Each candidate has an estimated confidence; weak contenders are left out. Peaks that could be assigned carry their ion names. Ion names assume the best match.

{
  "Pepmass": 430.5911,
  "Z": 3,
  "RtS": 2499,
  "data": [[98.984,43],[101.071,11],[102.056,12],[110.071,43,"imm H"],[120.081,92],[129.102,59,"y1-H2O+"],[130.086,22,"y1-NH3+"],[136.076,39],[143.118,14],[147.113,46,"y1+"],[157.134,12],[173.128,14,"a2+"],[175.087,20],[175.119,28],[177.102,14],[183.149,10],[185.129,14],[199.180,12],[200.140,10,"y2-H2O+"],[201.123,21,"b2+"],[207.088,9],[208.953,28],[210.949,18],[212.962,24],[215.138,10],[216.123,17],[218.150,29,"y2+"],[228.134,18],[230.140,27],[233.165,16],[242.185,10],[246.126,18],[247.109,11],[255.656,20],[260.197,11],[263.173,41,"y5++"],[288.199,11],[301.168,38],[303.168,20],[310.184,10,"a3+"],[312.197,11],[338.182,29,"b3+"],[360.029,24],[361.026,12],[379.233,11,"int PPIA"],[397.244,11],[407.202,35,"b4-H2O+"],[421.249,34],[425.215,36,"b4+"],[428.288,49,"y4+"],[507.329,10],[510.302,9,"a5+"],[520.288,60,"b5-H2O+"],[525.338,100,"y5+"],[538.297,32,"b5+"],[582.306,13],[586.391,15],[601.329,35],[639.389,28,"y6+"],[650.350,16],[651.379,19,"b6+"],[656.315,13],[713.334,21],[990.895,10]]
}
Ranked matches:
1) SLHSIINPPIAK 99%
Mods: none; Molecular formula: C59H100N16O16; Calculated mass: 1288.7503 Da; Mass error: +0.9 ppm; Explained intensity: 45%; Backbone bonds with an ion: 9 of 11; Protein match: Ribosome-releasing factor 2, mitochondrial (GFM2, A6QNM2); Protein positions: 58-69; Protein's organism: Bos taurus; Neutral mass: 1288.751 Da; Order not fixed by the main ion series: S1-L2, P9-I10

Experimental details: Sample from Bos taurus. Sample conditions: strain: German Holstein; material: kidney cortex and medulla; medium: total mixed ration, 15% crude protein. The protease used was trypsin. Measured on Q Exactive HF.